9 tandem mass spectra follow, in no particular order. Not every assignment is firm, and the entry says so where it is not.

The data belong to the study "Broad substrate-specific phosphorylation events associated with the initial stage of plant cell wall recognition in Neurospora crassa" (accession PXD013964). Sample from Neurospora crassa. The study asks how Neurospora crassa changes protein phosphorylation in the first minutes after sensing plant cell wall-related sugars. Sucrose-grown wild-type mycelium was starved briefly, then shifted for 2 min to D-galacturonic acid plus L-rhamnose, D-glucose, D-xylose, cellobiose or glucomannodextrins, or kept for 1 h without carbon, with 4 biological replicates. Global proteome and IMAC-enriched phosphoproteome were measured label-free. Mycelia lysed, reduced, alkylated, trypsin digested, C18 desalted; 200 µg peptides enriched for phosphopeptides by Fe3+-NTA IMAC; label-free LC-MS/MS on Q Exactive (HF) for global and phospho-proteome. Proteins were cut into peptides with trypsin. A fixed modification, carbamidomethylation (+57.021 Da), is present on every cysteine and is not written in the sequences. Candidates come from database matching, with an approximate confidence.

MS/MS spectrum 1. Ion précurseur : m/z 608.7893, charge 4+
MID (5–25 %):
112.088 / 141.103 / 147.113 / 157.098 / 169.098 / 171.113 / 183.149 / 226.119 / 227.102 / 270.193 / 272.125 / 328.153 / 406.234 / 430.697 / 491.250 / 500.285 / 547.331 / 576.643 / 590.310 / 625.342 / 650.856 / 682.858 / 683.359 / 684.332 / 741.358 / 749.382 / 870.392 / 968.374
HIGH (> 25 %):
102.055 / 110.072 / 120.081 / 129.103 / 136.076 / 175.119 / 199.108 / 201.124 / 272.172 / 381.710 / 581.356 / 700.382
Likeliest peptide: RIS[+79.9663]ETDGEVDGVM[+15.9949]DGVKPFKR via the M+1 peak, probability 0.55 or RISET[+79.9663]DGEVDGVM[+15.9949]DGVKPFKR via the M+1 peak, probability 0.35
Marked peaks for the first candidate: 175.119 -> y1, 547.331 -> y4, 625.342 -> y11²⁺, 682.858 -> y12²⁺, 270.193 -> b2, 968.374 -> b8, 650.856 -> y12-CH4SO²⁺, 684.332 -> b6-H3PO4, 741.358 -> b7-H3PO4, 870.392 -> b8-H3PO4, 272.125 -> internal VDG, 102.055 -> imm. E, 112.088 -> imm. R-NH3, 120.081 -> imm. F, 683.359 -> y12²⁺ isotope

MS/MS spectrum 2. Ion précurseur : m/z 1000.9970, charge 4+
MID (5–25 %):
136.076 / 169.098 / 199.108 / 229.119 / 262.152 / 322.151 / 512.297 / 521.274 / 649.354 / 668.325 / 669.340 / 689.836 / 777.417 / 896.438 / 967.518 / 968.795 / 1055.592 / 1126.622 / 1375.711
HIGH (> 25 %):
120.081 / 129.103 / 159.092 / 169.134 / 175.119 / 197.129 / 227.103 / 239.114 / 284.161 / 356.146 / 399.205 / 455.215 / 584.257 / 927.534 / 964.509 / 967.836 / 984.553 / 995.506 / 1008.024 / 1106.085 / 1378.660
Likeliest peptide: SAS[+79.9663]PTIEEVVPEEVELPVSPVEQVDIEQLQHLHSR via the M+1 peak, probability 0.55 or S[+79.9663]ASPTIEEVVPEEVELPVSPVEQVDIEQLQHLHSR via the M+1 peak, probability 0.15 or SASPT[+79.9663]IEEVVPEEVELPVSPVEQVDIEQLQHLHSR via the M+1 peak, probability 0.15
Marked peaks for the first candidate: 175.119 -> y1, 262.152 -> y2, 512.297 -> y4, 649.354 -> y5, 777.417 -> y6, 1375.711 -> y11, 964.509 -> y16²⁺, 1008.024 -> y17²⁺, 1106.085 -> y19²⁺, 668.325 -> b7-H3PO4, 896.438 -> b9-H3PO4, 995.506 -> b10-H3PO4, 284.161 -> internal PVS, 356.146 -> internal PEE, 455.215 -> internal VPEE, 584.257 -> internal PEEVE

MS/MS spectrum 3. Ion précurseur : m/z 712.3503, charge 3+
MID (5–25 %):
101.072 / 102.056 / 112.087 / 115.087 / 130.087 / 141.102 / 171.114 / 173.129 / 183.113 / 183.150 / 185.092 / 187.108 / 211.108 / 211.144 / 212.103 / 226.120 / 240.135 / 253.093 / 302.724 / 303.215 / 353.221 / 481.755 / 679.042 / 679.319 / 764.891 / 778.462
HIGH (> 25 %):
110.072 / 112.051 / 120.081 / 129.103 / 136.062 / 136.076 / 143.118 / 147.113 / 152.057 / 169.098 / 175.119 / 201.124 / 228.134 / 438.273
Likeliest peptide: no confident match

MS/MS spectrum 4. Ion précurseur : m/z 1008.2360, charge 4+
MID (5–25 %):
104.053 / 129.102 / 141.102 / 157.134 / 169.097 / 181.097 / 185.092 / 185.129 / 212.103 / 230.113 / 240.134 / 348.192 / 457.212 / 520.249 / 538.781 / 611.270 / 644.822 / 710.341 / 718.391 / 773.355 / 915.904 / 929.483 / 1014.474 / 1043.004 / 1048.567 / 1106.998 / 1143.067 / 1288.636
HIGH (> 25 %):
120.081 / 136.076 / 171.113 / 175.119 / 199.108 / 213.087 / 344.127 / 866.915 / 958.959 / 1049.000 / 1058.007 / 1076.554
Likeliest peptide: ALYVRDPNFPDMLLGLPTPSPGFVGASMGRPSS[+79.9663]SGSNR via the M+2 peak, probability 0.40 or ALYVRDPNFPDMLLGLPTPSPGFVGASMGRPS[+79.9663]SSGSNR via the M+2 peak, probability 0.40 or ALYVRDPNFPDMLLGLPTPSPGFVGAS[+79.9663]MGRPSSSGSNR via the M+2 peak, probability 0.05
Marked peaks for the first candidate: 175.119 -> y1, 520.249 -> y5, 344.127 -> y6²⁺, 915.904 -> y18²⁺, 1106.998 -> y22²⁺, 185.129 -> b2, 348.192 -> b3, 718.391 -> b6, 929.483 -> b8, 1076.554 -> b9, 538.781 -> b9²⁺, 1288.636 -> b11, 644.822 -> b11²⁺, 710.341 -> b12²⁺, 773.355 -> y8-H3PO4, 866.915 -> y18-H3PO4²⁺, 958.959 -> y20-H3PO4²⁺, 1058.007 -> y22-H3PO4²⁺, 1143.067 -> y24-H3PO4²⁺, 157.134 -> a2, 1048.567 -> a9, 171.113 -> internal LG, 181.097 -> internal PT-H2O, 185.092 -> internal PS, 199.108 -> internal PT, 212.103 -> internal PN, 213.087 -> internal DP, 457.212 -> internal PDML, 104.053 -> imm. M, 120.081 -> imm. F, 136.076 -> imm. Y

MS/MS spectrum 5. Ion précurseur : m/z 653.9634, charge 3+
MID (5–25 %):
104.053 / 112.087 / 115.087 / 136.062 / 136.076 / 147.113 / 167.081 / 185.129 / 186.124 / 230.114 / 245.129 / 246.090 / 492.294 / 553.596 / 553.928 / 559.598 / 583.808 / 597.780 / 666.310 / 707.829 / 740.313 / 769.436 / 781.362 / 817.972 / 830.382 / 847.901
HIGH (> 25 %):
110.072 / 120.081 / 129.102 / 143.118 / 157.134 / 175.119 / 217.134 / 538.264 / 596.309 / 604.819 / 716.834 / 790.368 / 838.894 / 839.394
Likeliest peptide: AIPFTHTRQS[+79.9663]SDFSER via the M+1 peak, probability 0.55 or AIPFTHTRQSS[+79.9663]DFSER via the M+1 peak, probability 0.25 or AIPFTHT[+79.9663]RQSSDFSER via the M+1 peak, probability 0.20
Marked peaks for the first candidate: 175.119 -> y1, 538.264 -> y4, 740.313 -> y6, 185.129 -> b2, 597.780 -> y10-H3PO4²⁺, 666.310 -> y11-H3PO4²⁺, 716.834 -> y12-H3PO4²⁺, 790.368 -> y13-H3PO4²⁺, 838.894 -> y14-H3PO4²⁺, 604.819 -> b11-H3PO4²⁺, 157.134 -> a2, 217.134 -> internal PF-CO, 245.129 -> internal PF, 110.072 -> imm. H, 112.087 -> imm. R-NH3, 120.081 -> imm. F, 839.394 -> y14-H3PO4²⁺ isotope

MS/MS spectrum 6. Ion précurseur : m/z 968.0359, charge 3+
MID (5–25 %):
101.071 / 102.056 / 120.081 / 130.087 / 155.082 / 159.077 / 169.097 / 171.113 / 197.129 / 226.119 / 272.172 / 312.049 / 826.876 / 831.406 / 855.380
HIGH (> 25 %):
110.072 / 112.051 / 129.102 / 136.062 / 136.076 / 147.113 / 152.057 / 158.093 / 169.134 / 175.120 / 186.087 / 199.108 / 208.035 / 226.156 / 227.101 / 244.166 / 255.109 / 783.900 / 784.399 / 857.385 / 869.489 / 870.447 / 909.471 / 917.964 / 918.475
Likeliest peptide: NASYDAAY[+79.9663]SAGPVSGQS[+79.9663]EEPMGEHMR via the M+1 peak, probability 0.10 or NASYDAAYS[+79.9663]AGPVSGQS[+79.9663]EEPMGEHMR via the M+1 peak, probability 0.05 or NASYDAAYS[+79.9663]AGPVS[+79.9663]GQSEEPMGEHMR via the M+1 peak, probability 0.05 or NAS[+79.9663]YDAAYSAGPVSGQS[+79.9663]EEPMGEHMR via the M+1 peak, probability 0.05
Marked peaks for the first candidate: 175.120 -> y1, 857.385 -> y7, 186.087 -> b2, 826.876 -> y15-H3PO4²⁺, 855.380 -> y16-H3PO4²⁺, 255.109 -> b3-H2O, 158.093 -> a2, 226.119 -> internal AGP, 101.071 -> imm. Q, 102.056 -> imm. E, 110.072 -> imm. H, 136.076 -> imm. Y

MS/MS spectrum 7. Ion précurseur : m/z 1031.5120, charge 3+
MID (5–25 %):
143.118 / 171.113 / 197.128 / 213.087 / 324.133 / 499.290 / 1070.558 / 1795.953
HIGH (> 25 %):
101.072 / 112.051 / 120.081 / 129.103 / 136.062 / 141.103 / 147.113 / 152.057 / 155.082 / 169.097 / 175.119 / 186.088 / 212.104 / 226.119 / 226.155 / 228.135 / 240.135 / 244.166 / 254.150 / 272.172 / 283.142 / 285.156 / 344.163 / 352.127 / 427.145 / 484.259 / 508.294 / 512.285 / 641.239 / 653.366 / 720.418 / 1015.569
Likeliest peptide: S[+79.9663]AIFTNPAAPVM[+15.9949]PSAGPAAGATPPTPPTHIR via the M+1 peak, probability 0.55
Marked peaks: 175.119 -> y1, 720.418 -> y6, 1015.569 -> y9, 508.294 -> y9²⁺, 1795.953 -> y19, 352.127 -> b3, 499.290 -> y9-H2O²⁺, 254.150 -> b3-H3PO4, 324.133 -> a3, 226.119 -> internal AGP, 240.135 -> internal PAA, 283.142 -> internal NPA, 344.163 -> internal PVM[+15.9949], 120.081 -> imm. F

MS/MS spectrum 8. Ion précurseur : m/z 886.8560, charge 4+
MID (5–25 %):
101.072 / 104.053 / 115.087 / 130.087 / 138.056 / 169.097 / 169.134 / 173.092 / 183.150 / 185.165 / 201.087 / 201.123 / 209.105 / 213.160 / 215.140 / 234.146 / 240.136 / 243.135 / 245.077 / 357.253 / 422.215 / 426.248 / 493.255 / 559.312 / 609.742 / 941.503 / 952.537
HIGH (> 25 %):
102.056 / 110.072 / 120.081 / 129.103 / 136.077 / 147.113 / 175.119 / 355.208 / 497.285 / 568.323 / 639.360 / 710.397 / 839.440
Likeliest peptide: KKDEDQDEDDVDMGDES[+79.9663]EDDEALEAAAAAHAK via the M+2 peak, probability 0.90
Share of listed intensity explained: 63%
Cleavages seen: 10 of 31
Marked peaks: 147.113 -> y1, 355.208 -> y3, 426.248 -> y4, 497.285 -> y5, 568.323 -> y6, 639.360 -> y7, 710.397 -> y8, 839.440 -> y9, 129.103 -> b2²⁺, 609.742 -> b10²⁺, 130.087 -> y1-NH3, 201.123 -> y2-NH3, 173.092 -> internal EA-CO, 201.087 -> internal EA, 209.105 -> internal AH, 215.140 -> internal LE-CO, 243.135 -> internal LE, 245.077 -> internal DE, 101.072 -> imm. Q, 102.056 -> imm. E, 104.053 -> imm. M, 110.072 -> imm. H

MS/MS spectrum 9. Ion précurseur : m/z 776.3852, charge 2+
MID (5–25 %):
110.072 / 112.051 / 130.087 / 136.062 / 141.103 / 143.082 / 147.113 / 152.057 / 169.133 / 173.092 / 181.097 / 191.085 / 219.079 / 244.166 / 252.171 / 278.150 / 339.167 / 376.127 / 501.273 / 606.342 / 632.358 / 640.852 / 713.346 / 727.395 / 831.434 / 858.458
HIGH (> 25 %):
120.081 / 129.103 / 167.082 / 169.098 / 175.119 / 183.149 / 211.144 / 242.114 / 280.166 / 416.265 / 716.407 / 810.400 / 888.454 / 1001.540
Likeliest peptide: TAS[+79.9663]PLLGN[+0.9840]GKDIQR via the M+1 peak, probability 0.60
Marked peaks: 175.119 -> y1, 416.265 -> y3, 716.407 -> y6, 831.434 -> y7, 888.454 -> y8, 1001.540 -> y9, 501.273 -> y9²⁺, 606.342 -> y11²⁺, 173.092 -> b2, 640.852 -> y12-H3PO4²⁺, 242.114 -> b3-H3PO4, 339.167 -> b4-H3PO4